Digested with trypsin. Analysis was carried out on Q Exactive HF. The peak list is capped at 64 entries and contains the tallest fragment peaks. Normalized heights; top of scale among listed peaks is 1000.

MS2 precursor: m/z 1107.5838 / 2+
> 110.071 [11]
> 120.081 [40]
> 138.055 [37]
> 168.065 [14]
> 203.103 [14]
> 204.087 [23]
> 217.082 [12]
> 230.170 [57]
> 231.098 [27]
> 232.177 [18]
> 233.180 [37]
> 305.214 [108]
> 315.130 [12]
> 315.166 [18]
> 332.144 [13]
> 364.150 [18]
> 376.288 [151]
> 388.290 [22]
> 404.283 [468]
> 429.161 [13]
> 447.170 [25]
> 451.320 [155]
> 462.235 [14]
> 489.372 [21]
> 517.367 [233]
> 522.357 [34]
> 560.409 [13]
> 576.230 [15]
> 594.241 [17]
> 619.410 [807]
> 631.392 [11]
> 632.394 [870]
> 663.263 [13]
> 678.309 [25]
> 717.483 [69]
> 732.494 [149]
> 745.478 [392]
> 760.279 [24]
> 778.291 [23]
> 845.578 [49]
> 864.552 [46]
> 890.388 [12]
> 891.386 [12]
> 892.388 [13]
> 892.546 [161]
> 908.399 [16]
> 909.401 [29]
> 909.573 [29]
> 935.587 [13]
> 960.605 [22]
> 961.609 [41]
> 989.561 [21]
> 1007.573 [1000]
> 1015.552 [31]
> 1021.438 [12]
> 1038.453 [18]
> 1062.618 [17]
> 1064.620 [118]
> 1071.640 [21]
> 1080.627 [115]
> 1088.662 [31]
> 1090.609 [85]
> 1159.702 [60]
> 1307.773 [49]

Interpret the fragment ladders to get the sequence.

Precursor m/z 1107.5838 at 2+ works out to 2213.153 Da neutral mass.

y series | from C-terminus | start H2O + H+ (19.018):
y1 451.320: +432.302 = K(+304.21)
y2 522.357: +71.037 = A
y3 619.410: +97.053 = P
y4 732.494: +113.084 = L/I
y5 845.578: +113.084 = L/I
y6 960.605: +115.027 = D
y7 1088.662: +128.057 = Q
y8 1159.702: +71.040 = A
Difference between MH+ and the last y ion: 1054.46 = a gap, left open

b series, read from the N-terminus, beginning at a proton (1.007):
b2 231.098: +230.091 = maybe E + T, or M + V; order not shown
b3 332.144: +101.046 = T
b4 447.170: +115.026 = D
b5 594.241: +147.071 = F
b? 908.399: +314.158 = a gap, left open

Across the two ladders, b 908.399 to the complement of y 1159.702: 147.07 = F

That gives <gap 230.091>TDF<gap 314.158>FAQDLLPAK(tmtpro); these steps do not settle the rest. Read L as L or I.

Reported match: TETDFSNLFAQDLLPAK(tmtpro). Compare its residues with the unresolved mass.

230.091 Da is TE, whose residues add up to 230.090.
314.158 Da is SNL, whose residues add up to 314.159.
Total: 2213.154 Da calculated, 2213.153 Da from the precursor.

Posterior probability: 0.99
Labelled peaks:
619.410 → y3+
451.320 → y1+
732.494 → y4+
305.214 → tag ion
1159.702 → y8+
845.578 → y5+
120.081 → imm. F
522.357 → y2+
1088.662 → y7+
231.098 → b2+
447.170 → b4+
778.291 → b7-NH3+
960.605 → y6+
1071.640 → y7-NH3+
315.166 → int SNL
364.150 → int TDF
594.241 → b5+
908.399 → b8+
576.230 → b5-H2O+
203.103 → a2+
462.235 → int FSNL
332.144 → b3+
663.263 → b6-H2O+
429.161 → b4-H2O+
892.388 → b8-H2O+ 2nd isotope
891.386 → b8-H2O+ isotope
890.388 → b8-H2O+
315.130 → int AQD